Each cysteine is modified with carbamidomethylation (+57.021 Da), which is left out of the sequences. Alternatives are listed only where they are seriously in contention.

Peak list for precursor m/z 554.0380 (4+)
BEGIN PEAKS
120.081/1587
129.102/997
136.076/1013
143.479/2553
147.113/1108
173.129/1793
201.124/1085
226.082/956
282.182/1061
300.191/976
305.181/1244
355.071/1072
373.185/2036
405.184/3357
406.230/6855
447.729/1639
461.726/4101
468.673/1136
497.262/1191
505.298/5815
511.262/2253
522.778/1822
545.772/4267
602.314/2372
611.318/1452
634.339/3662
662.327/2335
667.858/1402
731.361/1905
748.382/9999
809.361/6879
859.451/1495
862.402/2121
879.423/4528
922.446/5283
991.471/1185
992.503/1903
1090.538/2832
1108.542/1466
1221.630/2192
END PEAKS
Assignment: GVRDYAM[Oxidation]IVSLLMNEVTSAK
Posterior probability: 0.99
Formula: C95H161N25O31S2
Calculated monoisotopic mass: 2212.1232 Da
Precursor mass error: -0.1 ppm
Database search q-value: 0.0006
From protein: Chromosome condensation protein dpy-27 (dpy-27, P48996)
Protein positions: 1143-1162
Precursor neutral mass: 2212.123 Da
Residues the ladder does not order: G1-A6, S18-A19
Matched peaks:
- 147.113: y1
- 305.181: y3
- 406.230: y4
- 505.298: y5
- 634.339: y6
- 748.382: y7
- 879.423: y8
- 992.503: y9
- 662.327: b6
- 809.361: b7
- 405.184: b7²⁺
- 922.446: b8
- 461.726: b8²⁺
- 511.262: b9²⁺
- 1108.542: b10
- 1221.630: b11
- 611.318: b11²⁺
- 667.858: b12²⁺
- 201.124: y2-NH3
- 731.361: y7-NH3
- 862.402: y8-NH3
- 1090.538: b10-H2O
- 545.772: b10-H2O²⁺
- 602.314: b11-H2O²⁺
- 129.102: a2
- 282.182: internal IVS-H2O
- 300.191: internal IVS
- 136.076: Y immonium

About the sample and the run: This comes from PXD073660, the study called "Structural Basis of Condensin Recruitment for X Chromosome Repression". Origin (species): Caenorhabditis elegans. Experimental condition: treatment: BS3 cross-linking; dose: 0.5 mM BS3; extract: in-gel trypsin digest of cross-linked bands. Proteolysis: trypsin. The instrument in this experiment was Orbitrap Ascend.